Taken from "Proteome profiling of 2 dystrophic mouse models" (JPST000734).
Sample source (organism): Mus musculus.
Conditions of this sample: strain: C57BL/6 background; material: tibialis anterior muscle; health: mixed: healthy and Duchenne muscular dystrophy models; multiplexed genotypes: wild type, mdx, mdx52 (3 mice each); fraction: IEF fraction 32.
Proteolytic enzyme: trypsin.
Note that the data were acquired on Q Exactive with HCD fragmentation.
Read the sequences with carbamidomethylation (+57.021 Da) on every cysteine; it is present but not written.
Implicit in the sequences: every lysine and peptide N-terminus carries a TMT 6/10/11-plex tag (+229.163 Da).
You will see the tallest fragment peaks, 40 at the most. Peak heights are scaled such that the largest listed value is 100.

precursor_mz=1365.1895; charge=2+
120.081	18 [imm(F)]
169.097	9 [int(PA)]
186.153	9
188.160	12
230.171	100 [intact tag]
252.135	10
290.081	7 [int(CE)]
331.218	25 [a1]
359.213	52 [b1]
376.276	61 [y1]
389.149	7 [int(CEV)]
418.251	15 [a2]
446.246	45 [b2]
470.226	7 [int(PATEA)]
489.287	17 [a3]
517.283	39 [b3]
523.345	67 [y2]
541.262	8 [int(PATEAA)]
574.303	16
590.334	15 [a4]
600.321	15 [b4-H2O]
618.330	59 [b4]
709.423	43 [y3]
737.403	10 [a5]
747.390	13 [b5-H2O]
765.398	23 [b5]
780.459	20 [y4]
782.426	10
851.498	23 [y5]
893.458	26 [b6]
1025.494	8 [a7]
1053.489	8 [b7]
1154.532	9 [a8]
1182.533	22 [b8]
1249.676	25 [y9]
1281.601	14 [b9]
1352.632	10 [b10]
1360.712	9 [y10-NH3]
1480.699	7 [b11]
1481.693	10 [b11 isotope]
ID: ESATFQCEVAQPATEAAWFK, 0.99
Modified residues: only the fixed ones | Theoretical neutral mass: 2728.3572 Da | Precursor error: +2.6 ppm | Protein match: Obscurin (Obscn, A2AAJ9) | Neutral mass: 2728.364 Da | Residues the ladder does not order: P12-E15